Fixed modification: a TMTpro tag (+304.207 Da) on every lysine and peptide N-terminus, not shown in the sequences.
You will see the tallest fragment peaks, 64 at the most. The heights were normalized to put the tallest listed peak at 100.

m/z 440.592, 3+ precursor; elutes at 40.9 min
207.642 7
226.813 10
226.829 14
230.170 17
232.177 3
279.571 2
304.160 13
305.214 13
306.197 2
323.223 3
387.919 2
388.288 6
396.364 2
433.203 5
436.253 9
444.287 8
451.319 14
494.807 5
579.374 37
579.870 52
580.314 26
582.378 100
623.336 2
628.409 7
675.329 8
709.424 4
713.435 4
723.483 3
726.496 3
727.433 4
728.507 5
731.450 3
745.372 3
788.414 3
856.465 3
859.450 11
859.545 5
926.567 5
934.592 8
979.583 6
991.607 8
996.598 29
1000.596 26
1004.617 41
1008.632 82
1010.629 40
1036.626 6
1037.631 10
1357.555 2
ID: RALLEEER
Assignment confidence: probable, 90%
Monoisotopic mass: 1318.7530 Da
Cleavages seen: 5 of 7
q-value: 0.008
Taxon: Bdellovibrio bacteriovorus
Neutral mass: 1318.754 Da
Residues the ladder does not order: L4-E5, E7-R8
Fragment matches: y2 (304.160) | tag ion (305.214) | b3^2+ (323.223) | y3 (433.203) | b5^2+ (444.287) | b3-NH3 (628.409) | y5 (675.329) | y6 (788.414) | y7 (859.450)

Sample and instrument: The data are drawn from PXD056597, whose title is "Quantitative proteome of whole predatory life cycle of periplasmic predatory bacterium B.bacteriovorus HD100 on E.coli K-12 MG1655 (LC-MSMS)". The sample was prepared from Bdellovibrio bacteriovorus HD100. enzyme=trypsin. Instrument = Orbitrap Fusion Lumos.